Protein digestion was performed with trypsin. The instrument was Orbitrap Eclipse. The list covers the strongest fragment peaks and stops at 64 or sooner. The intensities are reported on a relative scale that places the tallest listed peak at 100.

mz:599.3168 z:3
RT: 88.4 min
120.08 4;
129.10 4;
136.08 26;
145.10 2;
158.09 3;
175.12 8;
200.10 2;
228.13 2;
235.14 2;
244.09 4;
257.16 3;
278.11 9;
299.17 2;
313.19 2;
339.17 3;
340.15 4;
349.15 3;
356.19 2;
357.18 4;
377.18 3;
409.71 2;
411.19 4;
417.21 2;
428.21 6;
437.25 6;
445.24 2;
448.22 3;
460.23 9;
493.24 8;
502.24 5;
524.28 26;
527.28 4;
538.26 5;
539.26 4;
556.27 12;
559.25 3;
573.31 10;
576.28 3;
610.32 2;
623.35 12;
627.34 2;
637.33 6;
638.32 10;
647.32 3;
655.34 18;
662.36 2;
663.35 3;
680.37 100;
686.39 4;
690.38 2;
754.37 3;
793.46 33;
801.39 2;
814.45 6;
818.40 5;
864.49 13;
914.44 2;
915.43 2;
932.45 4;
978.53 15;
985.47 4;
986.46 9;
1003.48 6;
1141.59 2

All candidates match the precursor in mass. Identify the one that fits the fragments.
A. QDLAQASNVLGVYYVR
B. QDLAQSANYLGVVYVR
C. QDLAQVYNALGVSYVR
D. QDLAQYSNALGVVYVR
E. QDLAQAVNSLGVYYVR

C (QDLAQVYNALGVSYVR). Matched b and y ions by option: 6 for A, 6 for B, 17 for C, 6 for D and 6 for E.

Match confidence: 0.99
Annotation:
ion	m/z
y6+	680.37
y7+	793.46
Y immonium	136.08
y4+	524.28
b6+	655.34
y9+	978.53
y8+	864.49
y5+	623.35
b5+	556.27
b6-NH3+	638.32
int. YN	278.11
b9-NH3+	986.46
y1+	175.12
b4+	428.21
b6-H2O+	637.33
y3+	437.25
b9+	1003.48
b5-H2O+	538.26
b7+	818.40
b8+	932.45
b4-NH3+	411.19
b3-NH3+	340.15
b3+	357.18
b2+	244.09
b9-H2O+	985.47
y2-NH3+	257.16
int. YNA	349.15
y1-NH3+	158.09
b3-H2O+	339.17
y6-NH3+	663.35
int. VYN	377.18
int. VYNA	448.22
int. NALG	356.19
y10+	1141.59
y6-H2O+	662.36
int. AQ	200.10
int. AQV	299.17
int. LAQ	313.19
b8-H2O+	914.44
int. QV	228.13
b8-NH3+	915.43